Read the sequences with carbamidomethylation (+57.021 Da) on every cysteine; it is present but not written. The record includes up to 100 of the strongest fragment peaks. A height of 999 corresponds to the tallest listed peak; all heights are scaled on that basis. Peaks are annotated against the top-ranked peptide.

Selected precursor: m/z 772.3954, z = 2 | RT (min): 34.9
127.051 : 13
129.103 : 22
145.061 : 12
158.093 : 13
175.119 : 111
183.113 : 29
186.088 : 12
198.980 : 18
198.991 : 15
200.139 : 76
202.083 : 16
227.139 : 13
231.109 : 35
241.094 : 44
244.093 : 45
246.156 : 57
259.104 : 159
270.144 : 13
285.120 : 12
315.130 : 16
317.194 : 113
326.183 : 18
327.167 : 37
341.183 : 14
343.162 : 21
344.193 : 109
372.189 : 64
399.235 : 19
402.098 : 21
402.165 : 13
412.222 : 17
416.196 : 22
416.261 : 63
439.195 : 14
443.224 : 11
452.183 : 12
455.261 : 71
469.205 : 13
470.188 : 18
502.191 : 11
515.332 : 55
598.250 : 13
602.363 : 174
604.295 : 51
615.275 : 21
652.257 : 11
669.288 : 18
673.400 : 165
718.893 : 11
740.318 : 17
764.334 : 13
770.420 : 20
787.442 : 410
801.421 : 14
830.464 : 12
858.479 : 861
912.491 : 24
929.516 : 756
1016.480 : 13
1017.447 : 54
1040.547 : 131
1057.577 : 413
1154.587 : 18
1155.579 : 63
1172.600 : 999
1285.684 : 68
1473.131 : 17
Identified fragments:
175.119  y1 +R
246.156  y2 +A
317.194  y3 +A
416.261  y4 +V
515.332  y5 +V
602.363  y6 +S
673.400  y7 +A
787.442  y8 +N
858.479  y9 +A
929.516  y10 +A
1057.577  y11 +Q
1172.600  y12 +D
1285.684  y13 +I
145.061  b2 +GS
259.104  b3 +N
372.189  b4 +I
615.275  b6 +DQ
158.093  y1-NH3
399.235  y4-NH3
770.420  y8-NH3
912.491  y10-NH3
1040.547  y11-NH3
1154.587  y12-H2O
1155.579  y12-NH3
127.051  b2-H2O
241.094  b3-H2O
469.205  b5-H2O
470.188  b5-NH3
598.250  b6-NH3
669.288  b7-NH3
740.318  b8-NH3
231.109  a3
344.193  a4
186.088  internal AN
202.083  internal SN
244.093  internal DQ
315.130  internal DQA
343.162  internal NID
Call: GSNIDQAANASVVAAR
Assignment confidence: 99%
Modified residues: none | Intensity explained: 89% | Cleavages seen: 14 of 15 | Species: Schistosoma mansoni | Precursor neutral mass: 1542.776 Da | Residues whose order the peaks leave open: G1-S2

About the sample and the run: This one is from Schistosoma mansoni. The sample: material: esophageal fragment; time: adult, 45 days after mouse infection. The peptides result from digestion with trypsin.